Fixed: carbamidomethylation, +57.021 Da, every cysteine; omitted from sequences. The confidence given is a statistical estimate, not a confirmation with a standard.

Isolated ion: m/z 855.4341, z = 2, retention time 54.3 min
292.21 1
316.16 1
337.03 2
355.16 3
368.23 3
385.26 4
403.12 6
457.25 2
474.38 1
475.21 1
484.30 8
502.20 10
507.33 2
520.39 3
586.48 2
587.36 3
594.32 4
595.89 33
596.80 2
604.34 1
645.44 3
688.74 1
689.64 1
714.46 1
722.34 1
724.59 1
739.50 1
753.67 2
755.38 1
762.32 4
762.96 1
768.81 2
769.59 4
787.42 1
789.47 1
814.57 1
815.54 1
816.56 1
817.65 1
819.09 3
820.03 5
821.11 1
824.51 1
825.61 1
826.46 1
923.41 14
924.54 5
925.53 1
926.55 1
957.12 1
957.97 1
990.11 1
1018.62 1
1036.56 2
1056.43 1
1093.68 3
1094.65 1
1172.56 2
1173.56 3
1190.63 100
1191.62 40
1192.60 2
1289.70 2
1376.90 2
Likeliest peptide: SVFSVPGLSNQSFQGR - 99%
Molecular formula: C75H116N22O24
Monoisotopic mass: 1708.8533 Da
Precursor mass error: +0.2 ppm
Share of listed intensity explained: 74%
From protein: Rho-GTPase-activating protein RGD3 (RGD3, P38870)
Neutral mass: 1708.854 Da
Stretches of unproven order: S1-V2, F3-S4, G7-L8, S9-Q11, F13-R16
Peak assignments:
507.33: y4
594.32: y5 +S
923.41: y8 +SNQ
1093.68: y10 +GL
1190.63: y11 +P
595.89: y11 2+
1289.70: y12 +V
645.44: y12 2+
762.32: y14 2+ +FS
520.39: b5
1173.56: y11-NH3
403.12: b4-H2O
502.20: b5-H2O
769.59: b8-H2O
924.54: y8 iso1
1094.65: y10 iso1
1191.62: y11 iso1

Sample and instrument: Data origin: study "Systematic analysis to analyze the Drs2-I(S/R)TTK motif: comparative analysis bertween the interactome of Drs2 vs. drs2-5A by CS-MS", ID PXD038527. The biological material was derived from Saccharomyces cerevisiae. The sample: material: cells; treatment: DSSO crosslinking 2.5 mM; extract: GFP-Trap pull-down. The proteins were cleaved with trypsin. How were the spectra acquired? On LTQ Orbitrap Velos, using CID. Fragments were measured at unit resolution, so match them within 0.5 m/z.